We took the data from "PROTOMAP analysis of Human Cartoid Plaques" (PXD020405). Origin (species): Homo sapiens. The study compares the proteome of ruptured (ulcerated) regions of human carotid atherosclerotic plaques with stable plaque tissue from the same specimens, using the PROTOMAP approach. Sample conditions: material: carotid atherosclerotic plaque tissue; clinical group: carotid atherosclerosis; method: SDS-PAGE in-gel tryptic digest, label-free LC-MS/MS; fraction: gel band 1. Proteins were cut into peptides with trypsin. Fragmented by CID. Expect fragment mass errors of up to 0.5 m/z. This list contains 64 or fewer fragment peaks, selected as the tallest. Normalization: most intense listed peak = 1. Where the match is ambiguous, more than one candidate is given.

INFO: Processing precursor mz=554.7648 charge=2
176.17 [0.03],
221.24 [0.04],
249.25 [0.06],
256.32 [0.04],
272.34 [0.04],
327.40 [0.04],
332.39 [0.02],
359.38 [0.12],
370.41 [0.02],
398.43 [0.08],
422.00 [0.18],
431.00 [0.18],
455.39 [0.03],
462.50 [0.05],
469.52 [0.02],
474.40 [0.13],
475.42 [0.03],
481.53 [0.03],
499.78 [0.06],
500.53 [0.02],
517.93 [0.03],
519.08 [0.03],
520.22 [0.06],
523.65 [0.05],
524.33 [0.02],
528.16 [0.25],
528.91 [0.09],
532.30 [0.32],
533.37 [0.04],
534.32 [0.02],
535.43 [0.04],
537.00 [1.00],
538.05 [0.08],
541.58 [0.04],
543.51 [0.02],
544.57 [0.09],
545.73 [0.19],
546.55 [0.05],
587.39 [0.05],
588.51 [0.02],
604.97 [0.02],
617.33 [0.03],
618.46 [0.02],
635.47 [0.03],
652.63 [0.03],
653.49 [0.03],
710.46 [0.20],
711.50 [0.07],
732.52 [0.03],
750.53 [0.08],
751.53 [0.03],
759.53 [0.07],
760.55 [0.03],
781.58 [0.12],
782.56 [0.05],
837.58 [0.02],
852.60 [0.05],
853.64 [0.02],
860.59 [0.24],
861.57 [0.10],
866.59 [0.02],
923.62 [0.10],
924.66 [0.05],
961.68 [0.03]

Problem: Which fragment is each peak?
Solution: 860.59 (y7), 545.73 (precursor-H2O++), 422.00 (y7-H2O++), 431.00 (y7++), 474.40 (y4), 359.38 (y3), 861.57 (y7 M+1), 750.53 (b6), 759.53 (y6), 249.25 (b2), 587.39 (y5), 221.24 (a2), 272.34 (y2), 635.47 (b5), 961.68 (y8), 751.53 (b6 M+1), 760.55 (y6 M+1), 475.42 (y4 M+1), 732.52 (b6-H2O), 837.58 (b7), 588.51 (y5 M+1), 332.39 (b3-H2O)

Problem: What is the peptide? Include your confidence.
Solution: FTTD[Carbamidomethyl]LDSPR
Assignment confidence: high, 90%

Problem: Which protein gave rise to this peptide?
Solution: Tenascin (TNC, P24821), residues 1883 to 1891.